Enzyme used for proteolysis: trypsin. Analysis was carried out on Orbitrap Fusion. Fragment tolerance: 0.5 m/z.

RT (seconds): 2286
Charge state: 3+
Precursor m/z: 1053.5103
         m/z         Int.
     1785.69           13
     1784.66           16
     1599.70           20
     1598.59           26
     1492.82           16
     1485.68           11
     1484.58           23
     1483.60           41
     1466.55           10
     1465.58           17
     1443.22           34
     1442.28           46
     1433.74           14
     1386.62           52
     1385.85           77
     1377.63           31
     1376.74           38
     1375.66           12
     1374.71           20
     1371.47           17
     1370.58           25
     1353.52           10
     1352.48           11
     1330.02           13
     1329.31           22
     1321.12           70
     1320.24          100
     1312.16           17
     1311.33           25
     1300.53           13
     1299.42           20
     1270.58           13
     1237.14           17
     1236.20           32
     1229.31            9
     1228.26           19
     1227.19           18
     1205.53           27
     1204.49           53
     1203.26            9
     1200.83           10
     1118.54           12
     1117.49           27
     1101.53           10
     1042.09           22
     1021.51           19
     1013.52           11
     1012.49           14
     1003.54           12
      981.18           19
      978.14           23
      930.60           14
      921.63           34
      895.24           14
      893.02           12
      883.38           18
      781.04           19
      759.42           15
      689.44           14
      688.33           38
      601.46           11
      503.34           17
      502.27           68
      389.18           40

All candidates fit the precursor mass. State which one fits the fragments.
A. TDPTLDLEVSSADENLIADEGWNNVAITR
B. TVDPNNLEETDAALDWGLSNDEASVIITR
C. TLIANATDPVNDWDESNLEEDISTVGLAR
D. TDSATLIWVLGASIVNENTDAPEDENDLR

TVDPNNLEETDAALDWGLSNDEASVIITR, option B. Tally of matched b and y ions: 2 for A, 21 for B, 1 for C and 3 for D.

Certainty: 0.99
Fragment matches: 389.18 = y3; 502.27 = y4; 503.34 = y4 iso1; 601.46 = y5; 688.33 = y6; 689.44 = y6 iso1; 759.42 = y7; 781.04 = y14++; 883.38 = b8; 893.02 = b16++; 895.24 = y16++; 921.63 = b17++; 930.60 = y17++; 978.14 = b18++; 1003.54 = y9; 1012.49 = b19-H2O++ or b9; 1021.51 = b19++; 1117.49 = y10; 1118.54 = y10 iso1; 1200.83 = b22++; 1203.26 = y22++; 1204.49 = y11; 1205.53 = y11 iso1; 1227.19 = b23-H2O++; 1236.20 = b23++; 1270.58 = b24-H2O++; 1299.42 = b12; 1300.53 = b12 iso1; 1320.24 = b25-H2O++; 1329.31 = b25++; 1352.48 = b13-H2O; 1370.58 = b13; 1371.47 = b13 iso1; 1374.71 = y13; 1375.66 = y13 iso1; 1376.74 = b26-H2O++; 1385.85 = b26++; 1442.28 = b27++; 1465.58 = b14-H2O; 1466.55 = b14-H2O iso1; 1483.60 = b14; 1484.58 = b14 iso1; 1492.82 = b28++; 1598.59 = b15; 1599.70 = b15 iso1; 1784.66 = b16; 1785.69 = b16 iso1